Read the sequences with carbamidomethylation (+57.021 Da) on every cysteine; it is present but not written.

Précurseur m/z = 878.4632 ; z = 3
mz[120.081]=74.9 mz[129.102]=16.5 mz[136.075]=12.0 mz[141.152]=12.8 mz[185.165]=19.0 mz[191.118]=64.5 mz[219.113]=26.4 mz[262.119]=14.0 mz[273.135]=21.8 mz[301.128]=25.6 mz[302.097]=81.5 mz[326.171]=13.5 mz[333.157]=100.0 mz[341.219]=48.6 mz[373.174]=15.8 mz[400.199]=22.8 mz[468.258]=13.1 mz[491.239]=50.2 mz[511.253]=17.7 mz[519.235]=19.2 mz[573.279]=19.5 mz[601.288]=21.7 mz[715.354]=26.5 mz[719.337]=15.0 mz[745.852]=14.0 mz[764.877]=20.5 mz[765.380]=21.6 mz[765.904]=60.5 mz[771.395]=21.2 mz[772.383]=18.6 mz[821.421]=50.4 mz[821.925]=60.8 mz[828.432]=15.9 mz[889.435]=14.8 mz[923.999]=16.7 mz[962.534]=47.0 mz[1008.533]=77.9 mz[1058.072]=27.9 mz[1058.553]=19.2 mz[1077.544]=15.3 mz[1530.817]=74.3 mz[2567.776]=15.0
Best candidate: AFNWVGLDSIPLDKDPQLLSGGYK (fairly confident, 90%)
PTMs: none; Formula: C122H185N29O36; Monoisotopic mass: 2632.3537 Da; Explained intensity: 58%; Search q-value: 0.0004; Neutral mass: 2632.368 Da
Matched peaks: y5 at 511.253, y9 at 962.534, y14 at 1530.817, y14^2 at 765.904, y19^2 at 1008.533, y20^2 at 1058.072, b2 at 219.113, b3 at 333.157, b4 at 519.235, y1-H2O at 129.102, a2 at 191.118, a4 at 491.239, internal-FN at 262.119, internal-NW-CO at 273.135, internal-NW at 301.128, internal-PLD at 326.171, internal-GLDS at 373.174, internal-NWV at 400.199, immonium F at 120.081, immonium Y at 136.075

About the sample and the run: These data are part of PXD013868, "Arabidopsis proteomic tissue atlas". Sample organism: Arabidopsis thaliana. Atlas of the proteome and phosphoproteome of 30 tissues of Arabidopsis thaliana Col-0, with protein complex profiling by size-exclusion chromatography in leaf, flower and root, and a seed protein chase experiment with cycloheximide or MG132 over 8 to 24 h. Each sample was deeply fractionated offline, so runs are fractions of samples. Digestion enzyme: trypsin. Instrument = Q Exactive HF; fragmentation = HCD.